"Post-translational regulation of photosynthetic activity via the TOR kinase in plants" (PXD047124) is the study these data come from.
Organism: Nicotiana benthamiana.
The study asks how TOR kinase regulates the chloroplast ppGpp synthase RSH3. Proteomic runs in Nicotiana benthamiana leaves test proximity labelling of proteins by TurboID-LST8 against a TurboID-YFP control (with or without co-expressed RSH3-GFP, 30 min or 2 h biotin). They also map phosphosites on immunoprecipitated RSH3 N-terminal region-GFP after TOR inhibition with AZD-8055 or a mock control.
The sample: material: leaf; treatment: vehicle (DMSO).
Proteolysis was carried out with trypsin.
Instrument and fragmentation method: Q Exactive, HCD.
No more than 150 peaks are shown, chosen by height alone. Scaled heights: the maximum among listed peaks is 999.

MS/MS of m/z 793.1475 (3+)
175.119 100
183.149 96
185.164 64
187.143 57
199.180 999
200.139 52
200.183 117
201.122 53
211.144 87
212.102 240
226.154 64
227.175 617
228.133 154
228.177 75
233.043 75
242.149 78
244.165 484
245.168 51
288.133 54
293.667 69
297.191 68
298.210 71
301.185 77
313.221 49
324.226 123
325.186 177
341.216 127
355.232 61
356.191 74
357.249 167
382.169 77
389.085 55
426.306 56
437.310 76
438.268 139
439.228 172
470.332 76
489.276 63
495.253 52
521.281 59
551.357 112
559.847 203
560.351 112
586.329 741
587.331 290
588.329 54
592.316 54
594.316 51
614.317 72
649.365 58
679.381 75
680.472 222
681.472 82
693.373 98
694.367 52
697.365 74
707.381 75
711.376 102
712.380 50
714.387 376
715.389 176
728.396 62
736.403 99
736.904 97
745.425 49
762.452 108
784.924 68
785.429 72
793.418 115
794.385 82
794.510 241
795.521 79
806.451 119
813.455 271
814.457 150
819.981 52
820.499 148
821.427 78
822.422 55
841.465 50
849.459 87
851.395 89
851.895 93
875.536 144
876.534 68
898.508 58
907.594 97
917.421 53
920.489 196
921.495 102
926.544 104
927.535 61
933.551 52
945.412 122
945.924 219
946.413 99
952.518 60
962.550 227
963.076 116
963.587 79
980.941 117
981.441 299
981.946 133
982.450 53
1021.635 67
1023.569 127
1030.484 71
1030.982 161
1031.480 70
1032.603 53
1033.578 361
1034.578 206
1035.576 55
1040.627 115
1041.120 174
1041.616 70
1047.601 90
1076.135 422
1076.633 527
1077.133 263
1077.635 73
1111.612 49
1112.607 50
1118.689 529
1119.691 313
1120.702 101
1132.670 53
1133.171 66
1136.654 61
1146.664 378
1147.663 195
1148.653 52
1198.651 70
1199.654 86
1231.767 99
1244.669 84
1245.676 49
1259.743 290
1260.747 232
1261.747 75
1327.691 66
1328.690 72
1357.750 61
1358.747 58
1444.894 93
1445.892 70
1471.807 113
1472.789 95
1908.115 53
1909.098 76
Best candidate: LLAGVTIAH(+57.02)GGVLPNINPILLPK, probability 70%
Measured neutral mass: 2376.421 Da
Assigned peaks: {"199.180": "a2", "200.183": "a2 iso1", "226.154": "y2-H2O", "227.175": "b2", "228.133": "AGV internal", "228.177": "b2 iso1", "242.149": "LAG internal", "244.165": "y2", "245.168": "y2 iso1", "298.210": "b3", "324.226": "PIL internal", "325.186": "LPN internal", "341.216": "LAGV internal", "355.232": "b4", "357.249": "y3", "437.310": "PILL internal", "438.268": "LPNI internal", "439.228": "PNIN internal", "470.332": "y4", "559.847": "y10^2+", "560.351": "y10^2+ iso1", "649.365": "PNINPI internal", "680.472": "y6", "681.472": "y6 iso1", "819.981": "y15^2+", "907.594": "y8", "933.551": "b9", "1021.635": "y9", "1040.627": "y20^2+", "1041.120": "y20^2+ iso1", "1041.616": "y20^2+ iso2", "1047.601": "b11", "1076.135": "y21^2+", "1076.633": "y21^2+ iso1", "1077.133": "y21^2+ iso2", "1077.635": "y21^2+ iso3", "1118.689": "y10", "1119.691": "y10 iso1", "1120.702": "y10 iso2", "1132.670": "y22^2+", "1133.171": "y22^2+ iso1", "1146.664": "b12", "1147.663": "b12 iso1", "1231.767": "y11", "1259.743": "b13", "1260.747": "b13 iso1", "1261.747": "b13 iso2", "1444.894": "y14", "1445.892": "y14 iso1", "1908.115": "b19"}